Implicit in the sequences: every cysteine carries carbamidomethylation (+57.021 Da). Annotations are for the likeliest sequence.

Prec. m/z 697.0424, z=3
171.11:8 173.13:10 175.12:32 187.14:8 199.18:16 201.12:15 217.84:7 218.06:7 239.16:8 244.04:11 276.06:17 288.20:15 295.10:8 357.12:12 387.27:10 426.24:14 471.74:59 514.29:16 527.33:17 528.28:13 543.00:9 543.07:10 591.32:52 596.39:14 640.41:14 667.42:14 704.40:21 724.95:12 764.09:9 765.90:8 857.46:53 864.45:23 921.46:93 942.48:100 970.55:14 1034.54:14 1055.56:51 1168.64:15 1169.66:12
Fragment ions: int(LG) 171.11, y1 175.12, a2 199.18, int(GC) 218.06, int(CD) 276.06, y2 288.20, y3 387.27, b9(2+) 471.74, y5-64 527.33, b10(2+) 528.28, y5 591.32, b6 596.39, y6-64 640.41, b7 667.42, y6 704.40, y8-64 857.46, y7 864.45, y8 921.46, b9 942.48, y9-64 970.55, y9 1034.54, b10 1055.56, b11 1168.64
Assignment: ILRAAAACDLLGCLGM[+15.9949]VIR
Certainty: 99%
Modified residues: oxidation on M16
Elemental formula: C88H157N27O25S3
Precursor mass error: +2.3 ppm
Intensity explained: 80%
Bonds covered: 11 of 18
Source protein: G-protein coupled receptor 143 (GPR143, P51810)
Taxon: Homo sapiens
Neutral mass: 2088.105 Da
Residues the ladder does not order: I1-A6, C8-D9, G15-M16

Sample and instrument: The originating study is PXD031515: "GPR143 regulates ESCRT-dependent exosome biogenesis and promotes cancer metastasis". Source species: Homo sapiens. Instrument | Q Exactive.